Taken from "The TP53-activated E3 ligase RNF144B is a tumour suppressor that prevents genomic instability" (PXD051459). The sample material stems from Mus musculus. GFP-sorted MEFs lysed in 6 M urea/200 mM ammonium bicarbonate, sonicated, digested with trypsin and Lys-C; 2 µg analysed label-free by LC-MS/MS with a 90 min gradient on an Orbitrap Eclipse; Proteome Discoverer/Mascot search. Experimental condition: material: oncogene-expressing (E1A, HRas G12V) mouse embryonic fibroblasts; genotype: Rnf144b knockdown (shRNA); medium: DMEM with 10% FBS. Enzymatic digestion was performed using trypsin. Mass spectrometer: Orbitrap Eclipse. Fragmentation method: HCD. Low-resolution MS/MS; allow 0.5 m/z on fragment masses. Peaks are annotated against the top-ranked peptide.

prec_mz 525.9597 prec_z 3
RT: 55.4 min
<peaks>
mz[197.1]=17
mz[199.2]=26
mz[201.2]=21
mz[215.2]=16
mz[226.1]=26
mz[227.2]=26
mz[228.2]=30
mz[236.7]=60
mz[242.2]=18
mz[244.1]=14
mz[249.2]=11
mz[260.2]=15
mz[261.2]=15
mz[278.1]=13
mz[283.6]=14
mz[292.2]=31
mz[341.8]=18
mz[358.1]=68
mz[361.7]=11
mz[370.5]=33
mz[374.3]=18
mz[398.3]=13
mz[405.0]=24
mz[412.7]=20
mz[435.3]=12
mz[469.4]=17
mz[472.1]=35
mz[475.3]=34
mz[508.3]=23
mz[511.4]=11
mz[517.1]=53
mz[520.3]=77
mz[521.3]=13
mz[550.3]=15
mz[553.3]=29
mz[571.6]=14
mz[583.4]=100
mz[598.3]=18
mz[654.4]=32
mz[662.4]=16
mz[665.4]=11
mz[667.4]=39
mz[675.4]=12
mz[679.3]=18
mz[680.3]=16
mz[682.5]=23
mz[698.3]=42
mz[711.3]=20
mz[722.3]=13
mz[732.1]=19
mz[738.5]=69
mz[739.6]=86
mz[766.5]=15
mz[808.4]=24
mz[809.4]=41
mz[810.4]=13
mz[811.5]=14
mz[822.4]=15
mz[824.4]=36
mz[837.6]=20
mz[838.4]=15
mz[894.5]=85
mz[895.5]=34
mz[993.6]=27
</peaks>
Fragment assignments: 260.2 -> y2 +IK, 520.3 -> y4 +PY, 667.4 -> y5 +F, 738.5 -> y6 +A, 837.6 -> y7 +V, 894.5 -> y8 +G, 993.6 -> y9 +V, 244.1 -> b2 +RS, 358.1 -> b3 +N, 228.2 -> b4++ +P, 583.4 -> b5 +Q, 292.2 -> b5++, 682.5 -> b6 +V, 341.8 -> b6++, 739.6 -> b7 +G, 370.5 -> b7++, 242.2 -> y2-H2O, 226.1 -> b2-H2O, 665.4 -> b6-NH3, 521.3 -> y4 13C, 895.5 -> y8 13C
Possible identities:
1) RSNPQVGVAFPYIK | 0.99
Formula: C73H114N20O19
Calculated mass: 1574.8569 Da
Explained intensity: 47%
Protein match: X-ray repair cross-complementing protein 5 (Xrcc5, P27641)
Residues: 400-413
Organism: Mus musculus
Measured neutral mass: 1574.857 Da
Stretches of unproven order: R1-S2, P11-Y12, I13-K14